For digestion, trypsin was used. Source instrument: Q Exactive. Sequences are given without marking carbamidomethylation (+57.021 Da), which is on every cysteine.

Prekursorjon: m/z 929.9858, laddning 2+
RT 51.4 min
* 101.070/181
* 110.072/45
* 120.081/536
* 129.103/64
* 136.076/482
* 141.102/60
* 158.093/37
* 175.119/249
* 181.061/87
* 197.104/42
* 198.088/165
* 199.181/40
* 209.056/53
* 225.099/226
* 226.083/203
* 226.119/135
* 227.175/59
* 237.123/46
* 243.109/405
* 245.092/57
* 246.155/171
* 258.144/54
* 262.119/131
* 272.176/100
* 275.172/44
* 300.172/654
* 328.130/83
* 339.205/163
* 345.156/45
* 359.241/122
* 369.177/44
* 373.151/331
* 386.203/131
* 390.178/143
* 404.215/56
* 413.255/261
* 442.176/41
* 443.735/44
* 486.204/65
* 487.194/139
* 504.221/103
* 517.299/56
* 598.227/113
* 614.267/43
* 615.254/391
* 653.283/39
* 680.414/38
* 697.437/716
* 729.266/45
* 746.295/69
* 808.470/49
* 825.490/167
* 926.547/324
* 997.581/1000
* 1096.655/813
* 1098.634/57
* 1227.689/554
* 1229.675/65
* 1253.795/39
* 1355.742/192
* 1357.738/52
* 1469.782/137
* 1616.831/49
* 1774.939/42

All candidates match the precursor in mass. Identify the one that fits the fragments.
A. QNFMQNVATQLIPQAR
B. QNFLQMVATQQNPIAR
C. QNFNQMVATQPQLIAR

C. b and y ions matched in the spectrum: 11 for A, 7 for B and 14 for C.

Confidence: very high
Ion assignments: y1 175.119; y2 246.155; y3 359.241; y6 697.437; y7 825.490; y8 926.547; y9 997.581; y10 1096.655; y11 1227.689; y12 1355.742; y13 1469.782; b2 243.109; b3 390.178; b4 504.221; y1-NH3 158.093; y6-NH3 680.414; y7-NH3 808.470; b2-H2O 225.099; b2-NH3 226.083; b3-NH3 373.151; b4-NH3 487.194; b5-H2O 614.267; b5-NH3 615.254; b6-NH3 746.295; a1 101.070; LI-CO internal 199.181; QP internal 226.119; LI internal 227.175; NF internal 262.119; PQL internal 339.205; imm. F 120.081